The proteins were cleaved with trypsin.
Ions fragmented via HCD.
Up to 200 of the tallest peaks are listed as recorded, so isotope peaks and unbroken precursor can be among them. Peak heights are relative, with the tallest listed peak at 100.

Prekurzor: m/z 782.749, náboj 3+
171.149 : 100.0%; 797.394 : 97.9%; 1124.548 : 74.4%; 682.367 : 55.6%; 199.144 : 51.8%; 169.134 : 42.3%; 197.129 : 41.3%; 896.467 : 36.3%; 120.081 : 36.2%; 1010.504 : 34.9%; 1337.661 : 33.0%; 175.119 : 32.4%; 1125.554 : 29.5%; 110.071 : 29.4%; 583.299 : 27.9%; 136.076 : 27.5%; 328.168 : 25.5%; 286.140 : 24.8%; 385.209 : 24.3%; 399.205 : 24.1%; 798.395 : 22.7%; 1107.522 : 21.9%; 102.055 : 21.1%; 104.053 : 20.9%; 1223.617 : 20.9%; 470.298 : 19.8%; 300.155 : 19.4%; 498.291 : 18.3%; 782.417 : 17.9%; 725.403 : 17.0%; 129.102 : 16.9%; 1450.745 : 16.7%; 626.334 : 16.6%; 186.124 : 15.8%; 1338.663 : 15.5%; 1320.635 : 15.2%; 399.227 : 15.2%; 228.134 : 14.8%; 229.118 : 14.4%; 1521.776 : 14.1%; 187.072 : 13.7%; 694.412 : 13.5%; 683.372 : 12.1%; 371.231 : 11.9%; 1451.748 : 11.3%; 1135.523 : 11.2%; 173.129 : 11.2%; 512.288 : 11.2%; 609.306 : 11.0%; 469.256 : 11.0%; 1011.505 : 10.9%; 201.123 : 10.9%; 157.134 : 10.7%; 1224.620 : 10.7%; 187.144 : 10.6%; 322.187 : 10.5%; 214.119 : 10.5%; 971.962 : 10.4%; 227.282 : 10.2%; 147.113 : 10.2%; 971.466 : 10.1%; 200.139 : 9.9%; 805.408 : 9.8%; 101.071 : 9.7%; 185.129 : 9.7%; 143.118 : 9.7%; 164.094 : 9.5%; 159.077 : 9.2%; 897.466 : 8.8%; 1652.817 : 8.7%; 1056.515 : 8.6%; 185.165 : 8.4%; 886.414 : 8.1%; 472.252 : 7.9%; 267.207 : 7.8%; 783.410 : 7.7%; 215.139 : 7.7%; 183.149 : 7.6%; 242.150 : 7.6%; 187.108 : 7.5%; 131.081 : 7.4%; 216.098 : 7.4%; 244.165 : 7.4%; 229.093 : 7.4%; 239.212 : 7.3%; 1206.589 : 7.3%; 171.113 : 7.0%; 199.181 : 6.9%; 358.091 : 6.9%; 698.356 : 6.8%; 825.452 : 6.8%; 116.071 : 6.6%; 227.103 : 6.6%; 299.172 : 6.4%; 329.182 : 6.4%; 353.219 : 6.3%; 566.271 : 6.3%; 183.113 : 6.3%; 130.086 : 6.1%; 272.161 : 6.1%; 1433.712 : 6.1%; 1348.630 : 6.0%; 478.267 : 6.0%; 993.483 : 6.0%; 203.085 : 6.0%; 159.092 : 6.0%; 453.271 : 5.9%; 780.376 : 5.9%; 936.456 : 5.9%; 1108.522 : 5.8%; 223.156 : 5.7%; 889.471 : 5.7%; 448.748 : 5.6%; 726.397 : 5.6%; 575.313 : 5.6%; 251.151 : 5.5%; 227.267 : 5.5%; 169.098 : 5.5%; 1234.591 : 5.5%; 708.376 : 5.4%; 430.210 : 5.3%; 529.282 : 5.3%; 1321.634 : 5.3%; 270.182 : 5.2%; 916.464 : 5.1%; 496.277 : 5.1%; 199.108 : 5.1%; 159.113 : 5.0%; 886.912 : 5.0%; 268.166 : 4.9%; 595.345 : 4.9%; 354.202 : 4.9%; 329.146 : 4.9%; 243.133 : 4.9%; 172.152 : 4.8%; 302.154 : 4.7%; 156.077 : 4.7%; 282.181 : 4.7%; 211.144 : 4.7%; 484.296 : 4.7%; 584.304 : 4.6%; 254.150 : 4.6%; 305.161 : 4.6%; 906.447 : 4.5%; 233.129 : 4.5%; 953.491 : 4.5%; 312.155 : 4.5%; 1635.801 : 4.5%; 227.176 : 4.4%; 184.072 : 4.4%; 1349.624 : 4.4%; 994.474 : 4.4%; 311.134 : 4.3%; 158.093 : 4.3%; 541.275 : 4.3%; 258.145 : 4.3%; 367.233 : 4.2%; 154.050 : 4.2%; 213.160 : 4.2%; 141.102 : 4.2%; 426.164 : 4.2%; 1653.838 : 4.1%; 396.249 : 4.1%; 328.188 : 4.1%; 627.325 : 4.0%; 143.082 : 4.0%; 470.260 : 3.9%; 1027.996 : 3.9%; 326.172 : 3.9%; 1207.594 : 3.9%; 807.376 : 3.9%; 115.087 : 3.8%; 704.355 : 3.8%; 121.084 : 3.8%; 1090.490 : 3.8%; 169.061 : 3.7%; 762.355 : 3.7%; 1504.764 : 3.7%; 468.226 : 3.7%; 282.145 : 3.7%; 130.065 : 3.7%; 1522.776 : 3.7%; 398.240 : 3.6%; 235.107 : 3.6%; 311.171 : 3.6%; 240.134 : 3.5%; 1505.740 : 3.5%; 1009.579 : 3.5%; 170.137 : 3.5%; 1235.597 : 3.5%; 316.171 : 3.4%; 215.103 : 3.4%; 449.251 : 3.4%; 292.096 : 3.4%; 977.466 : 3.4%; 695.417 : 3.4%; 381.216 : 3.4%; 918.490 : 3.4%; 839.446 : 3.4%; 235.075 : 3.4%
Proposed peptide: VVEGLPVMALNVNNVDVNFFR (0.99)
Modified residues: none; Calculated mass: 2345.2202 Da; Bonds covered: 18 of 20; Measured neutral mass: 2345.225 Da; Residues whose order the peaks leave open: A9-L10
Peak identities:
* 175.119 = y1
* 322.187 = y2
* 469.256 = y3
* 583.299 = y4
* 682.367 = y5
* 797.394 = y6
* 399.205 = y6^2
* 896.467 = y7
* 1010.504 = y8
* 1124.548 = y9
* 1223.617 = y10
* 1337.661 = y11
* 1521.776 = y13
* 1652.817 = y14
* 199.144 = b2
* 328.188 = b3
* 385.209 = b4
* 498.291 = b5
* 595.345 = b6
* 694.412 = b7
* 825.452 = b8
* 1009.579 = b10
* 158.093 = y1-17
* 305.161 = y2-17
* 566.271 = y4-17
* 993.483 = y8-17
* 1107.522 = y9-17
* 1206.589 = y10-17
* 1320.635 = y11-17
* 1433.712 = y12-17
* 1504.764 = y13-17
* 1635.801 = y14-17
* 916.464 = y16-17^2
* 171.149 = a2
* 470.298 = a5
* 143.118 = internal-GL-28
* 157.134 = internal-AL-28
* 159.077 = internal-EG-28
* 169.061 = internal-EG-18
* 169.134 = internal-PV-28
* 171.113 = internal-GL
* 183.149 = internal-LP-28
* 185.129 = internal-AL
* 186.124 = internal-NV-28
* 187.072 = internal-EG
* 187.108 = internal-VD-28
* 197.129 = internal-PV
* 200.139 = internal-LN-28
* 201.123 = internal-VE-28
* 203.085 = internal-MA
* 211.144 = internal-LP
* 214.119 = internal-NV
* 215.103 = internal-VD
* 228.134 = internal-LN
* 229.093 = internal-NN
* 229.118 = internal-VE
* 268.166 = internal-GLP
* 282.145 = internal-EGL-18
* 286.140 = internal-VEG
* 299.172 = internal-ALN
* 300.155 = internal-EGL
* 302.154 = internal-VMA
* 316.171 = internal-MAL
* 328.168 = internal-PVM
* 329.146 = internal-NVD
* 367.233 = internal-GLPV
* 398.240 = internal-ALNV
* 399.227 = internal-VEGL
* 430.210 = internal-MALN
* 512.288 = internal-PVMAL
* 626.334 = internal-PVMALN
* 102.055 = Imm-E
* 104.053 = Imm-M
* 120.081 = Imm-F
* 121.084 = Imm-F isotope
* 170.137 = internal-PV-28 isotope
* 172.152 = a2 isotope
* 470.260 = y3 isotope
* 584.304 = y4 isotope
* 683.372 = y5 isotope
* 695.417 = b7 isotope
* 798.395 = y6 isotope
* 897.466 = y7 isotope
* 1011.505 = y8 isotope
* 1108.522 = y9-17 isotope
* 1125.554 = y9 isotope
* 1207.594 = y10-17 isotope
* 1224.620 = y10 isotope
* 1321.634 = y11-17 isotope
* 1338.663 = y11 isotope
* 1522.776 = y13 isotope